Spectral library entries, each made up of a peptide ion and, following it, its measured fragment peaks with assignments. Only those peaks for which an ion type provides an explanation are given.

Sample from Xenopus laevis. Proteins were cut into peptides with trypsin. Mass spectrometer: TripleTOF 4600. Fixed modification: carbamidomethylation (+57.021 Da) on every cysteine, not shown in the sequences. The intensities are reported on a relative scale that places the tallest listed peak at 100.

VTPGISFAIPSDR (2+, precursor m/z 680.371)
```text
[268.165,18.0] <internal-PGI>,
[355.196,13.5] <b4>,
[474.239,61.5] <y4>,
[555.303,13.5] <b6>,
[658.354,64.5] <y6>,
[892.458,100.0] <y8>,
[1159.618,60.3] <y11>
```
Confidence in the match: very high

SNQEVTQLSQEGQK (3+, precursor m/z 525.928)
```text
[202.081,6.1] <b2>,
[313.115,8.6] <b3-NH3>,
[330.151,10.2] <y6-NH3^2>,
[332.194,19.2] <y3>,
[459.188,32.3] <b4>,
[461.242,13.8] <y4>,
[541.221,6.1] <b5-NH3>,
[558.253,24.7] <b5>,
[571.278,5.6] <y5-H2O>,
[572.265,11.2] <y5-NH3>,
[589.298,18.5] <y5>,
[641.290,20.1] <b6-H2O>,
[659.314,15.0] <b6>,
[676.329,100.0] <y6>,
[769.348,13.3] <b7-H2O>,
[771.390,5.4] <y7-H2O>,
[772.390,7.6] <y7-NH3>,
[787.367,18.0] <b7>,
[789.417,64.0] <y7>,
[899.461,11.5] <y8-H2O>,
[900.435,13.3] <b8>,
[917.482,15.0] <y8>,
[1018.537,1.9] <y9>,
[1117.580,1.9] <y10>
```
Confidence in the match: very high

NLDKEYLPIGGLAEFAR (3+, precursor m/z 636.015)
```text
[200.137,6.1] <a2>,
[228.132,6.4] <b2>,
[246.153,1.5] <y2>,
[376.198,2.1] <y3-NH3>,
[393.225,8.0] <y3>,
[471.257,2.2] <b4>,
[522.271,14.1] <y4>,
[534.295,4.6] <internal-KEYL>,
[572.314,2.1] <b10^2>,
[582.297,2.2] <b5-H2O>,
[583.286,2.7] <b5-NH3>,
[593.310,34.0] <y5>,
[600.302,6.1] <b5>,
[706.398,7.8] <y6>,
[763.399,37.3] <y7>,
[803.419,2.4] <y8-NH3>,
[820.443,100.0] <y8>,
[831.443,3.0] <y15-NH3^2>,
[848.455,2.9] <a7>,
[858.458,2.2] <b7-H2O>,
[859.443,3.6] <b7-NH3>,
[876.452,3.0] <b7>,
[916.509,1.7] <y9-NH3>,
[933.530,19.7] <y9>,
[945.510,4.5] <a8>,
[956.485,2.0] <b8-NH3>,
[973.505,9.3] <b8>,
[1013.567,1.4] <y10-NH3>,
[1030.579,21.3] <y10>,
[1086.600,4.3] <b9>,
[1143.657,1.8] <y11>,
[1200.644,6.2] <b11>,
[1678.903,2.6] <y15>
```
Confidence in the match: very high

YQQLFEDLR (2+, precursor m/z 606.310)
```text
[275.105,20.1] <b2-NH3>,
[288.201,73.8] <y2>,
[292.128,37.3] <b2>,
[403.233,17.3] <y3>,
[420.182,16.8] <b3>,
[516.267,13.0] <y8-NH3^2>,
[532.273,13.6] <y4>,
[679.348,54.5] <y5>,
[792.434,51.2] <y6>,
[809.385,2.1] <b6>,
[902.477,4.3] <y7-H2O>,
[920.492,100.0] <y7>,
[1031.523,19.7] <y8-NH3>
```
Confidence in the match: very high